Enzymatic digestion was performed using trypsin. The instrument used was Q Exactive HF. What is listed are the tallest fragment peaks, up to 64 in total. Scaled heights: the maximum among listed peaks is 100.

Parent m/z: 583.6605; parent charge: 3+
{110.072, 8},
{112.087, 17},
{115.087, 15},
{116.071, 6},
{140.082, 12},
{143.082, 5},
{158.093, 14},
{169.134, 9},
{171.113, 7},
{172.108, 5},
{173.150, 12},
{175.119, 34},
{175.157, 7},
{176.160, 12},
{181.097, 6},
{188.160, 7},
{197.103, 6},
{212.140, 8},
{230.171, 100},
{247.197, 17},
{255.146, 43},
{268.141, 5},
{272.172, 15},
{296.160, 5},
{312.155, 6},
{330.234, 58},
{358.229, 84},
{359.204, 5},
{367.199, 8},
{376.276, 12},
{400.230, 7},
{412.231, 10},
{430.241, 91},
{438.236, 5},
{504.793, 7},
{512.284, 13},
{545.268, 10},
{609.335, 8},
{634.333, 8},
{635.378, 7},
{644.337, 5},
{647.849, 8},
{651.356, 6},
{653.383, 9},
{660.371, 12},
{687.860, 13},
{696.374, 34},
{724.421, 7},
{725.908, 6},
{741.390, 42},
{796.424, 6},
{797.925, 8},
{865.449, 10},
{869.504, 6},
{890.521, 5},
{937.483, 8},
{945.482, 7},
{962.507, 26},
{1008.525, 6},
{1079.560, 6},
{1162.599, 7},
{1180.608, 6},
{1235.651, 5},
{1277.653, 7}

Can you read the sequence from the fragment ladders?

Precursor neutral mass is 1747.960 Da (m/z 583.6605, charge state 3+).

The y-ion series, read from the C-terminus, with a start of 19.018 (water plus a proton):
y1 175.119: +156.101 = R
y2 272.172: +97.053 = P
y3 359.204: +87.032 = S
y4 430.241: +71.037 = A
y5 545.268: +115.027 = D
y6 644.337: +99.069 = V
y7 741.390: +97.053 = P
How far from the last y ion to MH+? 1007.58 = an unassigned stretch

Beginning at a proton (1.007), read the b ions from the N-terminus:
b1 358.229: +357.222 = Q with the terminal +229.16
b? 653.383: +295.154 = an unassigned stretch
b? 724.421: +71.038 = A

Given the precursor mass, the b ion at 724.421 and the y ion at 741.390 break bonds that are 284.16 apart: maybe Q + R; order not shown

Together the steps give [TMT6plex]-Q<295.154>A<284.16>PVDASPR, with each open stretch written as its mass.

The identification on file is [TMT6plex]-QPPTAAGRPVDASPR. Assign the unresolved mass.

PPT accounts for the 295.154 gap (calc. 295.153).
AGR accounts for the 284.16 gap (calc. 284.160).
Whole peptide: calculated 1747.953 Da, measured 1747.960.

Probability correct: 0.99
Fragment annotation: imm R-17 (112.087) | int. AA-28 (115.087) | int. AA (143.082) | y1-17 (158.093) | y1 (175.119) | cleaved tag (230.171) | y2-17 (255.146) | y2 (272.172) | int. PPT (296.160) | int. PVD (312.155) | a1 (330.234) | b1 (358.229) | y3 (359.204) | int. PPTA (367.199) | y4-18 (412.231) | y4 (430.241) | int. PPTAA (438.236) | b8(2+) (504.793) | y5 (545.268) | b4-18 (635.378) | y6 (644.337) | y13(2+) (647.849) | b11-18(2+) (651.356) | b4 (653.383) | b11(2+) (660.371) | y14-17(2+) (687.860) | y14(2+) (696.374) | b5 (724.421) | y7 (741.390) | y9-17 (937.483) | y10-17 (1008.525) | y11-17 (1079.560) | y12-17 (1180.608) | y13-17 (1277.653)